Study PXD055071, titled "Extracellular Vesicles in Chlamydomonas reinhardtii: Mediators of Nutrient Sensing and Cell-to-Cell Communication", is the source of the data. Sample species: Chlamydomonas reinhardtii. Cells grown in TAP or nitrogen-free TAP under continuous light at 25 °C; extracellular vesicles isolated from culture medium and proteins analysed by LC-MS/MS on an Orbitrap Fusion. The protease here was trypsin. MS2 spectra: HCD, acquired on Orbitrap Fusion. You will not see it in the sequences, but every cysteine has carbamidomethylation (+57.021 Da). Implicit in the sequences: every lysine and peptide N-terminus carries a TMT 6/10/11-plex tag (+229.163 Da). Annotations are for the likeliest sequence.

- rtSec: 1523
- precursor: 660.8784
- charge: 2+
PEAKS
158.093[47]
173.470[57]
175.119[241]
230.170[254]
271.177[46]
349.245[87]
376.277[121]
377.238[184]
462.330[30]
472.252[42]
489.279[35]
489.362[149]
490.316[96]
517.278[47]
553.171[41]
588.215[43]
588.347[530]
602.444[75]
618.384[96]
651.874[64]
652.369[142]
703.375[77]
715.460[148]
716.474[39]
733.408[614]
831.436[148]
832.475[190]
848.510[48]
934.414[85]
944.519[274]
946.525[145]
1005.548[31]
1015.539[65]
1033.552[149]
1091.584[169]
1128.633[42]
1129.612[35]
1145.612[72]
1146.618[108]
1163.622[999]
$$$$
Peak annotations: 175.12 y1 +R, 489.28 y4 +NSL, 588.35 y5 +V, 703.38 y6 +D, 831.44 y7 +Q, 944.52 y8 +L, 377.24 b1 +F, 490.32 b2 +L, 618.38 b3 +Q, 733.41 b4 +D, 832.48 b5 +V, 946.53 b6 +N, 1033.55 b7 +S, 158.09 y1-NH3, 271.18 y2-NH3, 472.25 y4-NH3, 1015.54 b7-H2O, 1128.63 b8-H2O, 1129.61 b8-NH3, 349.25 a1, 462.33 a2, 651.87 prec-H2O^2, 652.37 prec-NH3^2, 230.17 cleaved tag
Peptide call: FLQDVNSLR, secure
Modified residues: only the fixed ones
Molecular formula: C56[13C]4H98N15[15N]O17
Calculated mass: 1319.7400 Da
Error: +1.7 ppm
Intensity explained: 62%
From protein: Peroxisomal biogenesis factor 11 (CHLRE_12g540500v5, A0A2K3D6X8)
Species: Chlamydomonas reinhardtii
Measured neutral mass: 1319.742 Da
Residues the ladder does not order: none